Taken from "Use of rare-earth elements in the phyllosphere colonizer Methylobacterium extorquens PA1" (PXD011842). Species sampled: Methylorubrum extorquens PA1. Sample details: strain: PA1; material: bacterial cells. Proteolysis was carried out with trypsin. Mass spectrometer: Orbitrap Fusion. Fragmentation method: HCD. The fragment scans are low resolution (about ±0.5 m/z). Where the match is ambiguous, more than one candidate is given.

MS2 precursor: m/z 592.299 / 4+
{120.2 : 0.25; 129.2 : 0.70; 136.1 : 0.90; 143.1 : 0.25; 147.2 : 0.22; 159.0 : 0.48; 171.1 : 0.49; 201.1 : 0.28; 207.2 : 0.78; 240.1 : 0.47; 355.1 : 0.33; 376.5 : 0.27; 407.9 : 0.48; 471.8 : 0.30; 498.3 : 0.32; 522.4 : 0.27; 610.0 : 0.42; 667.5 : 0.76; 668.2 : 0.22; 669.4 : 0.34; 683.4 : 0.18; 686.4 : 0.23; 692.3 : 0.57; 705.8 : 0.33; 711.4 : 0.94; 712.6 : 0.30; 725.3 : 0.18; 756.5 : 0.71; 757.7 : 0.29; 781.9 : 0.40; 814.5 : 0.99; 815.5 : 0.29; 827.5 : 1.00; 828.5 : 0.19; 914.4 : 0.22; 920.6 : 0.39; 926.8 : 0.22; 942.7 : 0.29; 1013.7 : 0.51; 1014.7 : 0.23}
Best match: AYDRADLDLDFEKPAAEWIK (confidence 0.90)
Molecular formula: C108H160N26O34
Bonds covered: 7 of 19
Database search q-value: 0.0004
Source protein: Sulfite reductase [NADPH] flavoprotein alpha-component (Mchl_2512, B7L0Y3)
Residues: 187-206
Annotated peaks:
147.2 y1
814.5 y7
407.9 y7++
942.7 y8
471.8 y8++
610.0 y10++
667.5 y11++
692.3 b6
920.6 b8
129.2 y1-H2O
207.2 a2
120.2 immonium F
136.1 immonium Y
159.0 immonium W
815.5 y7 isotope